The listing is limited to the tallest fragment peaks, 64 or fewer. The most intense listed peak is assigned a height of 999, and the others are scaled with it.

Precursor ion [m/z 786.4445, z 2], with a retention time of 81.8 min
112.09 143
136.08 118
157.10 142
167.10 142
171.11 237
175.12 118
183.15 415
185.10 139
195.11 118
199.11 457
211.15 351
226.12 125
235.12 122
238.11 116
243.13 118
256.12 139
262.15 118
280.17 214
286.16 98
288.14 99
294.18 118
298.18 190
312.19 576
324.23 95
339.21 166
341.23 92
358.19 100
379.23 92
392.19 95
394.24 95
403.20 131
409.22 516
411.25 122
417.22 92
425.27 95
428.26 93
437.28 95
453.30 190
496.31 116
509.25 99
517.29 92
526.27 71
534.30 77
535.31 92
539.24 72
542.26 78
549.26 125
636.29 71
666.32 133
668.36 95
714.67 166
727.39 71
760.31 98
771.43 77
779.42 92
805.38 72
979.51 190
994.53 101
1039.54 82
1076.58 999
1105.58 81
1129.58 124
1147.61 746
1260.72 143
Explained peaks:
112.09  imm(R-NH3)
175.12  y1
183.15  int(PL-CO)
199.11  b2
211.15  int(PL)
262.15  y2
294.18  b3-H2O
312.19  b3
324.23  int(PLI)
392.19  y3-NH3
409.22  y3
425.27  b4
496.31  b5
666.32  y6
779.42  y7
979.51  y9
1076.58  y10
1129.58  y11-H2O
1147.61  y11
1260.72  y12
Rank 1: TPLIAPSILAADFSR
Assignment confidence: 99%
Next best: -
PTMs: none
Chemical formula: C72H118N18O21
Calculated mass: 1570.8719 Da
Share of listed intensity explained: 53%
Backbone bonds with an ion: 10 of 14
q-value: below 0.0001
Observed mass: 1570.874 Da
Order not fixed by the main ion series: T1-P2, S7-I8, A10-D12

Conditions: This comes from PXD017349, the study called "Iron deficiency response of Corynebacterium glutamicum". In terms of species, the sample is from Corynebacterium glutamicum ATCC 13032. Experimental condition: strain: ATCC 13032; genotype: wild type; material: cells; medium: glucose minimal medium; time: late exponential phase; treatment: regular iron; dose: 36 µM iron. Protease: trypsin. Spectrometer: TripleTOF 6600.